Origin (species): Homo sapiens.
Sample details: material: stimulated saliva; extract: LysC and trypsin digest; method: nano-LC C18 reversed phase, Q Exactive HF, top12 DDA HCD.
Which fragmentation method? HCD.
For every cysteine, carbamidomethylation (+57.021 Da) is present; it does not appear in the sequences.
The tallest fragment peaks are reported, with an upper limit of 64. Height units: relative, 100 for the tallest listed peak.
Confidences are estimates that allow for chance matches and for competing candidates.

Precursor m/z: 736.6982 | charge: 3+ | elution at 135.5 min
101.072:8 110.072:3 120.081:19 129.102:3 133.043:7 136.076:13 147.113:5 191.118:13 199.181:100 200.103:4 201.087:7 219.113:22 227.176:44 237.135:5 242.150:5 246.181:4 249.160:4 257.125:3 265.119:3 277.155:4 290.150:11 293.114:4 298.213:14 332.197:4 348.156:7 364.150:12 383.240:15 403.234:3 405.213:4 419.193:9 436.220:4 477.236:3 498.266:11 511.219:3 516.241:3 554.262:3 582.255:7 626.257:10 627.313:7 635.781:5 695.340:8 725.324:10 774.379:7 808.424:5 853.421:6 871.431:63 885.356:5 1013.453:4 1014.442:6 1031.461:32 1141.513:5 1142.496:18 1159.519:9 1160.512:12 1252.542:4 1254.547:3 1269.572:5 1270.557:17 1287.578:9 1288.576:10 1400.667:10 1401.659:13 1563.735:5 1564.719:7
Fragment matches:
y1: 147.113
y2: 246.181
y3: 383.240
y4: 498.266
y5: 627.313
y6: 774.379
y7: 871.431
y7++: 436.220
y8: 1031.461
y9: 1159.519
y10: 1287.578
y11: 1400.667
y12: 1563.735
b2: 227.176
b3: 298.213
b7: 808.424
y1-H2O: 129.102
y7-H2O: 853.421
y8-H2O: 1013.453
y8-NH3: 1014.442
y9-H2O: 1141.513
y9-NH3: 1142.496
y10-H2O: 1269.572
y10-NH3: 1270.557
y10-NH3++: 635.781
a2: 199.181
AF-CO internal: 191.118
AQ(deam) internal: 201.087
AF internal: 219.113
HV internal: 237.135
LQ internal: 242.150
YL-CO internal: 249.160
QQ internal: 257.125
Q(deam)Y-CO internal: 265.119
YL internal: 277.155
AFA internal: 290.150
Q(deam)Y internal: 293.114
IAF internal: 332.197
FAQ(deam) internal: 348.156
AQ(deam)Y internal: 364.150
IAFA internal: 403.234
YLQ internal: 405.213
AFAQ(deam) internal: 419.193
AQ(deam)YL internal: 477.236
FAQ(deam)Y internal: 511.219
PFEDH internal: 626.257
PFEDHV internal: 725.324
Imm-Q: 101.072
Imm-H: 110.072
Imm-F: 120.081
Imm-C(cam): 133.043
Imm-Y: 136.076
y9 iso1: 1160.512
y10 iso1: 1288.576
y11 iso1: 1401.659
Candidate peptides: {"LIAFAQ(deam)YLQQCPFEDHVK": "confident, 98%"}
PTMs: deamidation on Q6
Chemical formula: C102H150N24O29S
Cleavages seen: 14 of 17
Measured neutral mass: 2207.073 Da